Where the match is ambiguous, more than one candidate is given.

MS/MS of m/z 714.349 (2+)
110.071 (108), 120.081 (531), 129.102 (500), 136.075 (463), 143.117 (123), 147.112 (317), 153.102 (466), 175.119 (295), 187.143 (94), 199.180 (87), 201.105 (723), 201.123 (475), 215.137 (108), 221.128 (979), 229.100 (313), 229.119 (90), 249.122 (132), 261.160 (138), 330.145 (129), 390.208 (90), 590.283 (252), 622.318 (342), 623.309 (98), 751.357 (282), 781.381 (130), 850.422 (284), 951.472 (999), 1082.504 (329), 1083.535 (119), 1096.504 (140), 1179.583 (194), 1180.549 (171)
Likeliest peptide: TFPMTVEGEFAAK 99%
PTMs: none
Chemical formula: C65H98N14O20S
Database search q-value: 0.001
Protein: Homothallic switching endonuclease (HO, P09932)
Organism: Saccharomyces cerevisiae
Annotated peaks:
110.071 108 unassigned
120.081 531 imm F
129.102 500 y1-H2O
136.075 463 unassigned
143.117 123 unassigned
147.112 317 y1
153.102 466 unassigned
175.119 295 unassigned
187.143 94 unassigned
199.180 87 unassigned
201.105 723 internal PM-CO
201.123 475 y2-NH3
215.137 108 unassigned
221.128 979 a2
229.100 313 internal PM
229.119 90 unassigned
249.122 132 b2
261.160 138 unassigned
330.145 129 internal PMT
390.208 90 unassigned
590.283 252 y11++
622.318 342 y6
623.309 98 unassigned
751.357 282 y7
781.381 130 unassigned
850.422 284 y8
951.472 999 y9
1082.504 329 y10
1083.535 119 unassigned
1096.504 140 unassigned
1179.583 194 y11
1180.549 171 unassigned

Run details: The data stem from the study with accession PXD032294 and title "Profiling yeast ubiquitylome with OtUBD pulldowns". Material from Saccharomyces cerevisiae was analysed. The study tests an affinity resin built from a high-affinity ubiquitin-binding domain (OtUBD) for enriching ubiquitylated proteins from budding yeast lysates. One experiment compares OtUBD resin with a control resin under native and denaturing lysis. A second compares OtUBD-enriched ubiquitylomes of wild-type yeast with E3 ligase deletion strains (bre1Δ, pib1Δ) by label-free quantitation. Sample details: material: whole cell lysate, affinity pulldown eluate; medium: YPD; time: mid-exponential phase. Digestion: trypsin. Acquisition instrument: Q Exactive.